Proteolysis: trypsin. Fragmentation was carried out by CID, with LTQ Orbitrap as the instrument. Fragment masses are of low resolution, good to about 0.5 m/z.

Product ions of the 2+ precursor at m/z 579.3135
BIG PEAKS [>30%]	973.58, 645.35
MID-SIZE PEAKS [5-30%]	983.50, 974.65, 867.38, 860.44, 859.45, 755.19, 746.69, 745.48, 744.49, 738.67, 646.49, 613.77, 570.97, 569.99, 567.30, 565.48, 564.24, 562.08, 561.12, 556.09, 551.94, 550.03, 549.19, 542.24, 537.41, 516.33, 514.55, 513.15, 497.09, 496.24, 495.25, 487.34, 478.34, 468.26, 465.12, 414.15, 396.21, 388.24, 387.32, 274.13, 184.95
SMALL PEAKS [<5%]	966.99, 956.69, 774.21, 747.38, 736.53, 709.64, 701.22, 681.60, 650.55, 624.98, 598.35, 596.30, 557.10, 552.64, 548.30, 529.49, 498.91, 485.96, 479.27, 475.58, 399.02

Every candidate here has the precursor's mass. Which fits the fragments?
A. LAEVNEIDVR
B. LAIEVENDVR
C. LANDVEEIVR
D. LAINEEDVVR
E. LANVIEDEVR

Answer: C, LANDVEEIVR.

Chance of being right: 99%
Peak annotations:
- 274.13: y2
- 387.32: y3
- 388.24: y3 isotope
- 396.21: b4-H2O
- 414.15: b4
- 478.34: y8-H2O²⁺
- 487.34: y8²⁺
- 495.25: b5-H2O
- 496.24: b5-NH3
- 497.09: b5-NH3 isotope
- 513.15: b5
- 516.33: y4
- 645.35: y5
- 646.49: y5 isotope
- 744.49: y6
- 745.48: y6 isotope
- 859.45: y7
- 860.44: y7 isotope
- 867.38: b8-NH3
- 973.58: y8
- 974.65: y8 isotope
- 983.50: b9